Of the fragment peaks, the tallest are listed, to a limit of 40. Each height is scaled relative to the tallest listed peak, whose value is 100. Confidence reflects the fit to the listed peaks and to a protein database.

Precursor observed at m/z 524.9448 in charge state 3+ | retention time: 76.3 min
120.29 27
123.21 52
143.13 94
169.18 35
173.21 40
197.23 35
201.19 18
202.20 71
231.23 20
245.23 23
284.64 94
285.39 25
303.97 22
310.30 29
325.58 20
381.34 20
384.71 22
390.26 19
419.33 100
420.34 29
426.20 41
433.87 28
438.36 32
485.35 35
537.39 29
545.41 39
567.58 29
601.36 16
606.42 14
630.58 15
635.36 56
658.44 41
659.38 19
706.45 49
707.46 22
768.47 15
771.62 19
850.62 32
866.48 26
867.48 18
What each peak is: 419.33 is y_3 | 635.36 is y_5 | 706.45 is y_6 | 866.48 is y_7 | 433.87 is y_7^2 | 143.13 is a_2 | 120.29 is F immonium | 420.34 is y_3+i
Sequences that fit:
  AVPVLAGVC[Carbamidomethyl]ATDPFR, highly likely
Modifications: carbamidomethylation on C9
Monoisotopic mass: 1571.8130 Da
Error: -0.3 ppm
Bonds covered: 4 of 14
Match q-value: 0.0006
Observed mass: 1571.813 Da

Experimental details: This sample is of Arabidopsis thaliana origin. Recorded for this sample: material: seedlings; time: 10 days old. The peptides come from proteins digested with trypsin. The instrument was Orbitrap Fusion. Expect fragment mass errors of up to 0.5 m/z.